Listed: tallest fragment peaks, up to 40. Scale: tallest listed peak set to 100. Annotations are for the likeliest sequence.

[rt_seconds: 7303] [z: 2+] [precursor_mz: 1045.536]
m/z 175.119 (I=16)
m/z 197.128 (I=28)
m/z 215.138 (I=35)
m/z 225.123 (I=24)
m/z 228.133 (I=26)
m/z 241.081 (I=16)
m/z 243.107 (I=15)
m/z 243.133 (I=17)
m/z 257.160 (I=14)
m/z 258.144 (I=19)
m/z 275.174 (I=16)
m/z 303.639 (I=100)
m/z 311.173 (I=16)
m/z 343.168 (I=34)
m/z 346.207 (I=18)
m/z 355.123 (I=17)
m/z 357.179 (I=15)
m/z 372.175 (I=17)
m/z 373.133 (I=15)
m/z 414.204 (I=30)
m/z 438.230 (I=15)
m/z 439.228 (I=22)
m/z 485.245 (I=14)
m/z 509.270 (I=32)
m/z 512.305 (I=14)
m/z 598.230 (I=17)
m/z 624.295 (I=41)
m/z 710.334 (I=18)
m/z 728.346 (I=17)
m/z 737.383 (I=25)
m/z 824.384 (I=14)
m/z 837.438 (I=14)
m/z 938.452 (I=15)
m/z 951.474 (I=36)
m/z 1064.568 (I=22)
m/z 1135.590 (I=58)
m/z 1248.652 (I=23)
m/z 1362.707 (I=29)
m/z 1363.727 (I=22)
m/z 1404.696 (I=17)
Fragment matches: 275.174 is y2 +QK; 438.230 is y3 +Y; 509.270 is y4 +A; 624.295 is y5 +D; 737.383 is y6 +I; 951.474 is y8 +DV; 1064.568 is y9 +I; 1135.590 is y10 +A; 1362.707 is y12 +NI; 243.133 is b2 +EL; 372.175 is b3 +E; 728.346 is b6 +ENL; 257.160 is y2-H2O; 258.144 is y2-NH3; 225.123 is b2-H2O; 598.230 is b5-NH3; 710.334 is b6-H2O; 824.384 is b7-H2O; 938.452 is b8-NH3; 215.138 is a2; 228.133 is int. NL; 355.123 is int. EEN-H2O; 373.133 is int. EEN
Best hit: ELEENLNIAIDVIDAYQK
Conf.: very high, 99%
Molecular formula: C92H148N22O33 | Calculated mass: 2089.0579 Da | Explained intensity: 57% | Backbone bonds with an ion: 11 of 17 | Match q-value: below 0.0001 | Source protein: Ataxin-10 (ATXN10, Q9UBB4) | Residues: 192-209

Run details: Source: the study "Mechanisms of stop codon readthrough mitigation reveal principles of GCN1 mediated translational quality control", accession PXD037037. Organisms in this study: Caenorhabditis elegans and Homo sapiens. Peptides were generated by digestion with trypsin. Fragmentation: HCD; instrument: Q Exactive HF.